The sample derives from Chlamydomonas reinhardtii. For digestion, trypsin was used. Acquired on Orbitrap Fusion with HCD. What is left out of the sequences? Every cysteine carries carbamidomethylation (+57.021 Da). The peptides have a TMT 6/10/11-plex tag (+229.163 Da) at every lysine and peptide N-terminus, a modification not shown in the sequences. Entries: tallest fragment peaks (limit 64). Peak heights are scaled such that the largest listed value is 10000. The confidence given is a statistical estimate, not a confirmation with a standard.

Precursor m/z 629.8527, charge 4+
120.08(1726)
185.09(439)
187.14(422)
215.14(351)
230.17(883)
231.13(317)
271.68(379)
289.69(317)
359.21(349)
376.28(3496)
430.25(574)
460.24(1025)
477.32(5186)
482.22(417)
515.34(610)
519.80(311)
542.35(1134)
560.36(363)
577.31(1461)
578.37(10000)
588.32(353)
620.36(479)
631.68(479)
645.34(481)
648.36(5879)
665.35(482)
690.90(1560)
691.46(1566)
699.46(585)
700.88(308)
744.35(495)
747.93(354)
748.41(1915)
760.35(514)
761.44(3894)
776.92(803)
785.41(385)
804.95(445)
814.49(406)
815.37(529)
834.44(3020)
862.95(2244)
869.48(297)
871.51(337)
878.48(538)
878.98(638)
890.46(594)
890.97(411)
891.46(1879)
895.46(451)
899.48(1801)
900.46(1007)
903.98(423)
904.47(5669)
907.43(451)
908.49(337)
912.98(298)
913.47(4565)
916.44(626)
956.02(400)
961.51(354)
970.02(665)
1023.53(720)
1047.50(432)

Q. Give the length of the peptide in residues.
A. Its length is 17 residues.

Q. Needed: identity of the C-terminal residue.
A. Residue: lysine (K).

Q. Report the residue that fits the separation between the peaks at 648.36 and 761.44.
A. The match is leucine or isoleucine (L/I): gap 113.08, residue mass 113.08.

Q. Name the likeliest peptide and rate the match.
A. EAFALFDKDGDGTITTK, near certain, 99%

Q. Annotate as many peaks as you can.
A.
376.28	y(1)+
477.32	y(2)+
578.37	y(3)+
289.69	y(3)++
691.46	y(4)+
804.95	y(11)++
878.48	y(12)++
359.21	b(1)+
430.25	b(2)+
577.31	b(3)+
648.36	b(4)+
761.44	b(5)+
1023.53	b(7)+
690.90	b(8)++
748.41	b(9)++
776.92	b(10)++
834.44	b(11)++
862.95	b(12)++
913.47	b(13)++
970.02	b(14)++
560.36	y(3)-H2O+
869.48	y(12)-H2O++
904.47	b(13)-H2O++
961.51	b(14)-NH3++
620.36	a(4)+
187.14	int. TI-CO
215.14	int. TI
588.32	int. DKD
645.34	int. DKDG
120.08	imm. F
230.17	whole tag
878.98	y(12)++ M+1

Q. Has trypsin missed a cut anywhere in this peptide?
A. missed=1; after K8.

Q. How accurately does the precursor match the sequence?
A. The theoretical m/z is 629.8517, which gives an error of +1.5 ppm.